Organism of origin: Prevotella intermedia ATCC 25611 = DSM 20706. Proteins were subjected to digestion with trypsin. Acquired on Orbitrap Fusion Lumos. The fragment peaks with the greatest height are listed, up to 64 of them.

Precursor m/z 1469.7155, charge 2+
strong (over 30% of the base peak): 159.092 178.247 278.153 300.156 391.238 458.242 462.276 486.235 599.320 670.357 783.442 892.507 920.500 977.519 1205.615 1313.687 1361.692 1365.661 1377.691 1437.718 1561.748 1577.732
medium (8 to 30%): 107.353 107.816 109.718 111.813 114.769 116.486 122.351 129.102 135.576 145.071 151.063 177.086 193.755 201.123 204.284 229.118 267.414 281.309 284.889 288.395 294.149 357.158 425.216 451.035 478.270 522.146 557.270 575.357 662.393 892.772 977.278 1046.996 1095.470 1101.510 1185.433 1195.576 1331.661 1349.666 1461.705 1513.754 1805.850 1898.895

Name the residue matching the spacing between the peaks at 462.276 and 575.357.
The separation is 113.081, consistent with leucine or isoleucine (L/I) at residue mass 113.084.

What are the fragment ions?
129.102 y1-H2O, 159.092 Imm-W, 201.123 a2, 229.118 b2, 278.153 y2, 300.156 b3, 391.238 y3, 458.242 a4, 462.276 y4, 486.235 b4, 575.357 y5, 599.320 b5, 662.393 y6, 670.357 b6, 783.442 b7, 892.507 a8, 920.500 b8, 977.519 b9, 1205.615 b11, 1313.687 y12-CH4SO, 1331.661 b13-H2O, 1349.666 b13, 1377.691 y12, 1437.718 precursor-CH4SO++, 1561.748 b15, 1805.850 b17

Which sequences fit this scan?
1. DLAWIALHGPMGSPDPM(+15.99)QTNQSIAIMK, 98%

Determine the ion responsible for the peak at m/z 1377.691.
m/z 1377.691, ion y12, the last 12 residues (PMQTNQSIAIMK), charge 1+.